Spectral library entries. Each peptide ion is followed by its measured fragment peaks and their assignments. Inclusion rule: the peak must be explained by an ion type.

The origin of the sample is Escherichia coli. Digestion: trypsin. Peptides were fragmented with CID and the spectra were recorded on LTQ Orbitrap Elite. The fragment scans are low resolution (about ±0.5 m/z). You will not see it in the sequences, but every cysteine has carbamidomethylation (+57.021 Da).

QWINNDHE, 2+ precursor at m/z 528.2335
297.95	4	b2-NH3
371.06	4	y6++
383.07	4	y3-NH3
400.03	3	y3
411.07	7	b3-NH3
514.04	7	y4
519.21	100	prec-H2O++
611.07	3	y5-NH3
628.05	21	y5
629.01	3	y5 isotope
741.15	8	y6
742.21	1	y6 isotope
Confidence: 0.99

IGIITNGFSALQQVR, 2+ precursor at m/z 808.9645
369.15	14	a4
397.22	15	b4
402.17	26	y3
530.30	62	y4
531.27	13	y4 isotope
595.22	53	b6-NH3
643.36	42	y5
652.28	18	b7-NH3
667.51	16	y12++
714.40	41	y6
715.49	19	y6 isotope
800.14	47	prec-H2O++
801.33	100	y7
802.37	34	y7 isotope
948.38	24	y8
974.34	13	b10
1005.48	67	y9
1006.47	25	y9 isotope
1087.49	13	b11
1119.49	48	y10
1120.50	30	y10 isotope
1203.60	12	y11-NH3
1220.58	77	y11
1221.52	46	y11 isotope
Confidence: 0.99

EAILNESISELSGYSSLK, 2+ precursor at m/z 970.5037
434.18	17	y4
597.27	9	y5
652.24	19	b6-H2O
654.28	39	y6
655.27	9	y6 isotope
670.28	9	b6
739.27	8	b7-H2O
741.34	62	y7
742.36	12	y7 isotope
852.41	16	b8-H2O
854.41	35	y8
855.32	11	y8 isotope
870.28	15	b8 or y16++
939.50	10	b9-H2O
957.36	8	b9
983.57	18	y9
1070.52	100	y10
1071.46	32	y10 isotope
1181.59	9	b11-H2O
1183.52	17	y11
1199.45	10	b11
1270.57	47	y12
1271.74	22	y12 isotope
1286.62	10	b12
1399.62	18	y13
1400.79	8	y13 isotope
1506.57	10	b14
1513.62	22	y14
1514.82	17	y14 isotope
Confidence: 0.99